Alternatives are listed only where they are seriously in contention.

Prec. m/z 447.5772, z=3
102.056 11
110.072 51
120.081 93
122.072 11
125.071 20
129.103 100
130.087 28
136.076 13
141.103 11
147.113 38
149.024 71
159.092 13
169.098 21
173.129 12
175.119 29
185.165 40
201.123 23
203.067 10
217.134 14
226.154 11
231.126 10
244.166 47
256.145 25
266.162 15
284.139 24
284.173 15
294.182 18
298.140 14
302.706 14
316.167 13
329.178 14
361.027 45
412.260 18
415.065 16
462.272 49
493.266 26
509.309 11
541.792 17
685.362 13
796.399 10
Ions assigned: 129.103 (y1-H2O), 110.072 (Imm-H), 185.165 (a2), 147.113 (y1), 130.087 (y1-NH3), 412.260 (y3), 266.162 (y2-H2O), 284.173 (y2), 685.362 (y6), 796.399 (y7-NH3)
Candidate: IVDSLQTGDKHK (high, 90%)
Elemental formula: C57H97N17O20 | Precursor mass error: +0.1 ppm | Matched intensity: 32% | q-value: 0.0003 | Protein's organism: Neurospora crassa | Neutral mass: 1339.710 Da | Residues whose order the peaks leave open: I1-Q6, T7-D9

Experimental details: Taxon: Neurospora crassa. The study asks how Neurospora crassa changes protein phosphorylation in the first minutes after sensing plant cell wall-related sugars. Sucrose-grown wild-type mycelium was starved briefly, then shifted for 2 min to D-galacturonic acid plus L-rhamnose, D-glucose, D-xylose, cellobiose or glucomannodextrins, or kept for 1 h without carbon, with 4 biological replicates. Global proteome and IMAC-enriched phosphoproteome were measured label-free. Sample conditions: strain: FGSC 2489; genotype: wild type; medium: Vogel's salts, pre-grown on 2% sucrose; treatment: glucomannodextrins; dose: 2 mM; time: 2 minute; extract: IMAC phosphopeptide enrichment. Digest: trypsin. Note that the instrument was Q Exactive.